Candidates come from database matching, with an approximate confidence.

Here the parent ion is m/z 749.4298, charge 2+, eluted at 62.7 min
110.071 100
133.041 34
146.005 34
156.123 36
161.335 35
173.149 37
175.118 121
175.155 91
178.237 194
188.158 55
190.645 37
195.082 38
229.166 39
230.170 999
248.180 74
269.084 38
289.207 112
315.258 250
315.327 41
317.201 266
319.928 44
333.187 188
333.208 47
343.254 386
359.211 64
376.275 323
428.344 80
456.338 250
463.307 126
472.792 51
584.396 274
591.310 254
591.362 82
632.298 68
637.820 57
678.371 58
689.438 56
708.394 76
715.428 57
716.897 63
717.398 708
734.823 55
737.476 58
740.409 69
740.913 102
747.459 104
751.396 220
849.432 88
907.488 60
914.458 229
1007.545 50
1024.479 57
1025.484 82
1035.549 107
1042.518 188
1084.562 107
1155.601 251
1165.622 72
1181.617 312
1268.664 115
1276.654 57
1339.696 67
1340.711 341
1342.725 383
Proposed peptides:
#1 [TMT6plex]-LIQYC[Carbamidomethyl]QSK[TMT6plex] (prob. 99%)
Modified residues: a TMT 6/10/11-plex tag on the N-terminus, carbamidomethylation on C5 and a TMT 6/10/11-plex tag on K8 | Theoretical neutral mass: 1496.8427 Da | Precursor neutral mass: 1496.845 Da | Order taken from the database: none
Fragment ions:
133.041 imm. C(cam)
230.170 tag ion
315.258 a1
343.254 b1
376.275 y1
428.344 a2
456.338 b2
463.307 y2
584.396 b3
591.362 y3
740.913 p-NH3++
747.459 b4
751.396 y4
907.488 b5
914.458 y5
1025.484 y6-NH3
1035.549 b6
1042.518 y6
1155.601 y7

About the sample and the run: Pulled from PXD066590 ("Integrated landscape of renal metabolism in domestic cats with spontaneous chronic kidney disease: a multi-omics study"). Derived from Felis catus. The sample: material: kidney cortex. The sample was digested using trypsin. The mass spectrometer was Orbitrap Fusion Lumos.